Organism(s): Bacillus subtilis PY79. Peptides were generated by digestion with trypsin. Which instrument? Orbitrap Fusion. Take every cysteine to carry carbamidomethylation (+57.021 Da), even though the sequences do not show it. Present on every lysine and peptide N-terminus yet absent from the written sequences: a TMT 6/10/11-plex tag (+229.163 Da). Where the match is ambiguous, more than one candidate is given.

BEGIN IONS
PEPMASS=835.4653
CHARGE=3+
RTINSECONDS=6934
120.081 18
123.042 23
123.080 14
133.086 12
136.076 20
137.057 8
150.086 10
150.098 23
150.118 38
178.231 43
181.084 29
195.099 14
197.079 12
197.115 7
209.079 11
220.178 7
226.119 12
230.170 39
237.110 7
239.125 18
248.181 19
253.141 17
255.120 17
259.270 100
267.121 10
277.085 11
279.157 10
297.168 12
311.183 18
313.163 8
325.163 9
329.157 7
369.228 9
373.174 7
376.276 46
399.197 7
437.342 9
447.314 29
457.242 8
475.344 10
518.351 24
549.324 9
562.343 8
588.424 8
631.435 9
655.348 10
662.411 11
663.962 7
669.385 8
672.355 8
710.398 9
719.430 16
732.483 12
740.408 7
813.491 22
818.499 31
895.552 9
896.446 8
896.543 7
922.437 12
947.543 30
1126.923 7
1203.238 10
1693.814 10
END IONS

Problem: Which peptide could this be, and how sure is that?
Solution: YGVLGVEM[+15.9949]ETTALYTLAAK
Assignment confidence: 99%

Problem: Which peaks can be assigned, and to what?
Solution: y1 376.276 | y2 447.314 | y3 518.351 | y4 631.435 | y5 732.483 | y6 895.552 | b3 549.324 | b4 662.411 | b5 719.430 | b6 818.499 | b7 947.543 | imm Y 136.076 | whole tag 230.170

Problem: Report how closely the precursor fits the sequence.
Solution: Theory gives m/z 835.4623; the error is then +3.6 ppm.

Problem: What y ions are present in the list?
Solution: y1, y2, y3, y4, y5 and y6.